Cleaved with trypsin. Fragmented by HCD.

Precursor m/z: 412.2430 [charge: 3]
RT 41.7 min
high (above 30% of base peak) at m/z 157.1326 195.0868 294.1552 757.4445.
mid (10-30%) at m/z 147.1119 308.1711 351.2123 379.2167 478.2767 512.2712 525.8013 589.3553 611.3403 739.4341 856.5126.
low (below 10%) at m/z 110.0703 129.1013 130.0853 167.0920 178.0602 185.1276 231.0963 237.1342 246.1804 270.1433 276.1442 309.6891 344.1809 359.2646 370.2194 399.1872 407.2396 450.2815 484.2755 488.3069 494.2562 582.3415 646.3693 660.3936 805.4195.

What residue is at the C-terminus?
K = lysine.

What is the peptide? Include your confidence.
AIGHVPATELVK (confidence 99%)

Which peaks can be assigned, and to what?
{"imm(H)": 110.0703, "y1-H2O": 129.1013, "y1-NH3": 130.0853, "y1": 147.1119, "a2": 157.1326, "internal GH-CO": 167.0920, "b2": 185.1276, "internal GH": 195.0868, "internal TE": 231.0963, "internal HV": 237.1342, "y2": 246.1804, "internal PAT": 270.1433, "internal GHV": 294.1552, "internal IGH": 308.1711, "internal TEL": 344.1809, "y3": 359.2646, "y7-H2O 2+": 370.2194, "internal PATE": 399.1872, "internal IGHV": 407.2396, "a5": 450.2815, "b5": 478.2767, "y4": 488.3069, "internal PATEL": 512.2712, "y10 2+": 525.8013, "y11 2+": 582.3415, "y5": 589.3553, "internal PATELV": 611.3403, "b7": 646.3693, "y6": 660.3936, "y7-H2O": 739.4341, "y7": 757.4445, "y8": 856.5126}

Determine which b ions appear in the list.
b2, b5 and b7.

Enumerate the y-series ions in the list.
y1, y2, y3, y4, y5, y6, y7, y8, y10 and y11.

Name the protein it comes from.
Thioredoxin reductase (AAT19DRAFT_9688, A0A2T0A2V4, Rhodotorula toruloides), residues 332 to 343; number of other genes with the same peptide: 3.

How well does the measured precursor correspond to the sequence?
Expected m/z 412.2433; deviation -0.8 ppm.